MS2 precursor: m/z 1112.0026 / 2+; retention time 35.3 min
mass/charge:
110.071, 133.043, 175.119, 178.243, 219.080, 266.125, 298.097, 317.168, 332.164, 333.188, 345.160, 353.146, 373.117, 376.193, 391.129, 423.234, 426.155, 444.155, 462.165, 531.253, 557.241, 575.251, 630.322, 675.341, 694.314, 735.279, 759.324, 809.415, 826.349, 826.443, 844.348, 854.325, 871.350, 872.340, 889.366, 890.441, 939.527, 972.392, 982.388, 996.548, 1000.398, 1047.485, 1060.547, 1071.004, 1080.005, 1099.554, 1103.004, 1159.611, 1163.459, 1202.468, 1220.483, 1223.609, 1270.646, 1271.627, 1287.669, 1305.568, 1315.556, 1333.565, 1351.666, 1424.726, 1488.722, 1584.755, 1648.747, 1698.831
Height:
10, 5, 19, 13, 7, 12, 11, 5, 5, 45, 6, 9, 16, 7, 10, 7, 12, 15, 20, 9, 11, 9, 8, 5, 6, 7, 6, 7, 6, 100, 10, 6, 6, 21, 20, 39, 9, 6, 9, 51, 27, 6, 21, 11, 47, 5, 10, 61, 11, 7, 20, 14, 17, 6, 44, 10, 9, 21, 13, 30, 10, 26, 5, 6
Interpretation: ETC(cam)ALC(cam)HQYGIPVVM(ox)DSAR [almost certain]
Mods: carbamidomethylation on C3, carbamidomethylation on C6 and oxidation on M15
Molecular formula: C92H147N27O31S3
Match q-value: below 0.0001
Measured neutral mass: 2221.991 Da
Order not shown by the fragments: T2-C3, P12-V13, V14-D16, S17-A18
Fragment matches: 175.119 = y1; 333.188 = y3; 694.314 = y6; 890.441 = y8; 1060.547 = y10; 1223.609 = y11; 1351.666 = y12; 1488.722 = y13; 1648.747 = y14; 1047.485 = y18++; 391.129 = b3; 462.165 = b4; 575.251 = b5; 735.279 = b6; 872.340 = b7; 1000.398 = b8; 1163.459 = b9; 1220.483 = b10; 1333.565 = b11; 531.253 = y5-CH4SO; 630.322 = y6-CH4SO; 826.443 = y8-CH4SO; 939.527 = y9-CH4SO; 996.548 = y10-CH4SO; 1159.611 = y11-CH4SO; 1287.669 = y12-CH4SO; 1424.726 = y13-CH4SO; 1584.755 = y14-CH4SO; 373.117 = b3-H2O; 444.155 = b4-H2O; 557.241 = b5-H2O; 854.325 = b7-H2O; 982.388 = b8-H2O; 1202.468 = b10-H2O; 1315.556 = b11-H2O; 844.348 = a7; 1305.568 = a11; 1080.005 = parent-CH4SO++; 1103.004 = parent-H2O++; 266.125 = int(HQ); 298.097 = int(C(cam)H); 345.160 = int(C(cam)AL); 426.155 = int(C(cam)HQ); 110.071 = imm H; 133.043 = imm C(cam)

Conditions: Species of origin: Prevotella intermedia ATCC 25611 = DSM 20706. Conditions of this sample: strain: ATCC 25611; medium: brain-heart infusion and tryptic soy broth with hemin, vitamin K and cysteine; time: 24 h growth. Proteins were proteolysed with trypsin. The experiment used Orbitrap Fusion Lumos as its mass spectrometer.